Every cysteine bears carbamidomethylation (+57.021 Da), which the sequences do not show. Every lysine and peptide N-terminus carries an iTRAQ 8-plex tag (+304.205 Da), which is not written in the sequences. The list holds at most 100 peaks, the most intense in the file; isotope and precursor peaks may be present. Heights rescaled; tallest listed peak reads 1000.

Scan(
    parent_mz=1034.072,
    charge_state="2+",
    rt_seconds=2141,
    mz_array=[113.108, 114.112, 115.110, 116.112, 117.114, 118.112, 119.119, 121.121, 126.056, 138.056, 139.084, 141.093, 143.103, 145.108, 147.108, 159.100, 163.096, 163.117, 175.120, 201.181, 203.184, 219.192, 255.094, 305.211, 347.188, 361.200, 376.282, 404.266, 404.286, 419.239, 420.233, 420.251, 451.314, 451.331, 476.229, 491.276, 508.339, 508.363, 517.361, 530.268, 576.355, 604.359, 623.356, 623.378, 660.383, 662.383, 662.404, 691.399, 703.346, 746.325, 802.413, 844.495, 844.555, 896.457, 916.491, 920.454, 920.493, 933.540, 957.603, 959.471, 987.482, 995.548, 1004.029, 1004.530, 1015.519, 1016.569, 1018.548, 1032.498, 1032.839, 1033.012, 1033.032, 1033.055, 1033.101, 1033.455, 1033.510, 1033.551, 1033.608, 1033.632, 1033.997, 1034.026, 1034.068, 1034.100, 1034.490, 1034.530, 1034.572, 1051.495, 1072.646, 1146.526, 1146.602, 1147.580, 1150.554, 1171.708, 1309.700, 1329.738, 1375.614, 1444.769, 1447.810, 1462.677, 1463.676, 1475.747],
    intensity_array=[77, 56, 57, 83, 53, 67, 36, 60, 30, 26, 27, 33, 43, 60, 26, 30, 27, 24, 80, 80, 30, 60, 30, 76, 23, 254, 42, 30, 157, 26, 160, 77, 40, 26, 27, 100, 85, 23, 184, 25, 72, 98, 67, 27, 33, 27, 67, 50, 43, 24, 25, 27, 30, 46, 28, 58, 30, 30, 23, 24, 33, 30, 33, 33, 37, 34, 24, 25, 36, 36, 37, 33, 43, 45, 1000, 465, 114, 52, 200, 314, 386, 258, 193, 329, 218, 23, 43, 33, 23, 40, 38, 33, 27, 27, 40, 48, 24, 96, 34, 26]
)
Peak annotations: tag reporter = 113.108 | tag reporter = 114.112 | tag reporter = 115.110 | tag reporter = 116.112 | tag reporter = 117.114 | tag reporter = 118.112 | tag reporter = 119.119 | tag reporter = 121.121 | cleaved tag = 305.211 | a1 = 376.282 | b1 = 404.286 | y1 = 451.314 | y2 = 508.339 | b2 = 517.361 | y3 = 623.356 | y6 = 896.457 | b6 = 957.603 | y7 = 995.548 | b7 = 1072.646 | b8 = 1171.708 | b11 = 1444.769
Peptide: VLPVMIDVGTN[+0.9840]N[+0.9840]GK
Est. probability: 98%
Modified residues: deamidation on N11 and deamidation on N12
Elemental formula: C77[13C]14H155N21[15N]2O28S
Calculated mass: 2066.1543 Da
Order not shown by the fragments: P3-I6, G9-N11

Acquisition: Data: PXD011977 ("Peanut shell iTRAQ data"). The sample is from Arachis hypogaea. Conditions of this sample: run type: fraction series; material: shell; extract: high-pH reversed-phase peptide fraction; itraq channels: mixed treatment conditions. Digestion of the proteins employed trypsin. Instrument for these spectra: TripleTOF 5600.